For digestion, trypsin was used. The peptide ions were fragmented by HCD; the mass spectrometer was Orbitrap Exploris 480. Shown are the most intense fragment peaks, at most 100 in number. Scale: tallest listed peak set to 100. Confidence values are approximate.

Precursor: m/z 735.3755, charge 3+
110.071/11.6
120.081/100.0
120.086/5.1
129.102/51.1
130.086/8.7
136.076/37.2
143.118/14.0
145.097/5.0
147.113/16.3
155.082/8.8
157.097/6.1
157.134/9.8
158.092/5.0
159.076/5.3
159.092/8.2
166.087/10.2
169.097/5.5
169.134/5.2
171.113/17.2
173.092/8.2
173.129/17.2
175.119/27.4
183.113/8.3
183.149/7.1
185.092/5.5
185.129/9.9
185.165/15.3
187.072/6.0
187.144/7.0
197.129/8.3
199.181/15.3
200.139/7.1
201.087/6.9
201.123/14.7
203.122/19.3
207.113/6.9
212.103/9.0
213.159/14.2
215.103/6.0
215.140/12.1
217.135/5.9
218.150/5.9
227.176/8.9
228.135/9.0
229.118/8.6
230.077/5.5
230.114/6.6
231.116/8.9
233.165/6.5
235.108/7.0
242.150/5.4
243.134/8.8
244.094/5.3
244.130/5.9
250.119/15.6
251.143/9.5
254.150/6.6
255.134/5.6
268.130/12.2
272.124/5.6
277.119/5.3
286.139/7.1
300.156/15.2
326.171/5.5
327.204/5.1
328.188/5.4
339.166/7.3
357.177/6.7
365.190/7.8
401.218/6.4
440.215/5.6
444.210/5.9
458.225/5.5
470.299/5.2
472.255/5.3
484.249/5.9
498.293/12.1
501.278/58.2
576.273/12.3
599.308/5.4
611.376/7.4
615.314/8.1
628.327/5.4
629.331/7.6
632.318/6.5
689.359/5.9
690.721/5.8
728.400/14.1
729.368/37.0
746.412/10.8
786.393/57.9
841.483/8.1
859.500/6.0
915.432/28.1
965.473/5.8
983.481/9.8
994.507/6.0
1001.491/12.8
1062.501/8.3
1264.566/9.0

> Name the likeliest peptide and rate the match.
MVN[Deamidated]GVLLIVDSFEGPMPQTR
Probability: 95%

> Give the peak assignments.
y1 (175.12) | y4 (501.28) | y4^2 (251.14) | y5 (632.32) | y6 (729.37) | y6^2 (365.19) | y7 (786.39) | y8 (915.43) | y8^2 (458.23) | y9 (1062.50) | y11 (1264.57) | b2 (231.12) | b6 (615.31) | b7 (728.40) | b8 (841.48) | y1-NH3 (158.09) | y4-NH3 (484.25) | a2 (203.12) | internal VN[Deamidated]G (272.12) | internal IVD (328.19) | F immonium (120.08)

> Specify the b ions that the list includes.
b2, b6, b7 and b8.

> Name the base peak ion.
The m/z 120.081 peak is F immonium, meaning the immonium ion of phenylalanine.